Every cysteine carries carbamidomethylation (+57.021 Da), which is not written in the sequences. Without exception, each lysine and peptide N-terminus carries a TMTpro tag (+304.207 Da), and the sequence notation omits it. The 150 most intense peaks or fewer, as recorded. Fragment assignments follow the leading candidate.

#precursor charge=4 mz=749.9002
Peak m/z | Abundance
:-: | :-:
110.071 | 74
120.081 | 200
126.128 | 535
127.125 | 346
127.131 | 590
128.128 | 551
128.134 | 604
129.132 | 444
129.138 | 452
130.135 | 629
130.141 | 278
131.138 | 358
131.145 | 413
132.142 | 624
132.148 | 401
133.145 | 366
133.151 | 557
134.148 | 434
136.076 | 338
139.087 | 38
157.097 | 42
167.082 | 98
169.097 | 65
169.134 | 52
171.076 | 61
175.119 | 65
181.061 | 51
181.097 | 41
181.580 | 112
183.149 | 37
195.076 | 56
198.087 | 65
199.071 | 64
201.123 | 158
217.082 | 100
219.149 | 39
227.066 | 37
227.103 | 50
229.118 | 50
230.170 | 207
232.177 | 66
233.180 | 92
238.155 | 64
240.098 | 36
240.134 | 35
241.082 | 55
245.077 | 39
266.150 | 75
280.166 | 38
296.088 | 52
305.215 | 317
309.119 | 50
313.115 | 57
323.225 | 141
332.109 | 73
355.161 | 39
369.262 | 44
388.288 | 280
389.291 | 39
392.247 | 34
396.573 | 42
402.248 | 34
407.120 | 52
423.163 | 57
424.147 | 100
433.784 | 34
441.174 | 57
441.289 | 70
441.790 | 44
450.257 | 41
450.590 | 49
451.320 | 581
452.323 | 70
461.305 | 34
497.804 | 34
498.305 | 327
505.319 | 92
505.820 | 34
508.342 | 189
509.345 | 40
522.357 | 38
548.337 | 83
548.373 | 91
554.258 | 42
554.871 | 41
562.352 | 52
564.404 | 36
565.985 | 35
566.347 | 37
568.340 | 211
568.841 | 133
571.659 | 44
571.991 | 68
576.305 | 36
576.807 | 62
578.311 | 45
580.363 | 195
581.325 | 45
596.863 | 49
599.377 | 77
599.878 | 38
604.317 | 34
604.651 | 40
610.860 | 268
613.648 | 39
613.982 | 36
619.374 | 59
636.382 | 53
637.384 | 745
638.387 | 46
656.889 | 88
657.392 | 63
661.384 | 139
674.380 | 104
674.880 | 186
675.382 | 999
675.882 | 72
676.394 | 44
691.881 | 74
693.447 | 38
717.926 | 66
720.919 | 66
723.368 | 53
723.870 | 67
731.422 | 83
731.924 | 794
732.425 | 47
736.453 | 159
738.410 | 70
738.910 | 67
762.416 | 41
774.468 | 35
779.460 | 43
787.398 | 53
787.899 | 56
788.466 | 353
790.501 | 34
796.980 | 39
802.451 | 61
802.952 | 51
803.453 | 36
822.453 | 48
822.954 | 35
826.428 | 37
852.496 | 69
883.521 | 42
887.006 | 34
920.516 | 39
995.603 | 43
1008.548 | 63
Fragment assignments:
* 675.382 = b6++
* 731.924 = b7++
* 637.384 = y3+
* 130.135 = tag reporter
* 132.142 = tag reporter
* 128.134 = tag reporter
* 127.131 = tag reporter
* 451.320 = y1+
* 133.151 = tag reporter
* 128.128 = tag reporter
* 126.128 = tag reporter
* 129.138 = tag reporter
* 129.132 = tag reporter
* 134.148 = tag reporter
* 131.145 = tag reporter
* 132.148 = tag reporter
* 133.145 = tag reporter
* 131.138 = tag reporter
* 788.466 = b8++
* 127.125 = tag reporter
* 498.305 = b3++
* 305.215 = whole tag
* 130.141 = tag reporter
* 610.860 = b5++
* 120.081 = imm(F)
* 580.363 = y2+
* 736.453 = y4+
* 675.882 = b6++ 13C
* 452.323 = y1+ 13C
* 852.496 = b9++
* 1008.548 = b12-H3PO4++
* 619.374 = y3-H2O+
* 562.352 = y2-H2O+
* 227.103 = int. EP
* 732.425 = b7++ 13C
* 638.387 = y3+ 13C
* 369.262 = b1++
* 995.603 = b3+
* 779.460 = b8-H2O++
* 883.521 = y5+
* 157.097 = int. VG
* 355.161 = int. EPQ
* 433.784 = b2++
* 887.006 = b10-H3PO4++
Rank 1: KEEPQELLQS[+79.9663]QDFVGEK - near certain
Chemical formula: C111[13C]21H214N25[15N]6O44P
Theoretical neutral mass: 2995.5725 Da
Cleavages seen: 13 of 16
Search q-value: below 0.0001
Protein: Arginyl-tRNA--protein transferase 1 (ATE1, O95260)
Species: Homo sapiens
Observed mass: 2995.572 Da

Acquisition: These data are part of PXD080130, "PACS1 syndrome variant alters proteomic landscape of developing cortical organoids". Derived from Homo sapiens. Recorded for this sample: material: cortical organoids. Digestion: trypsin. Instrument and fragmentation method: Orbitrap Fusion Lumos, HCD.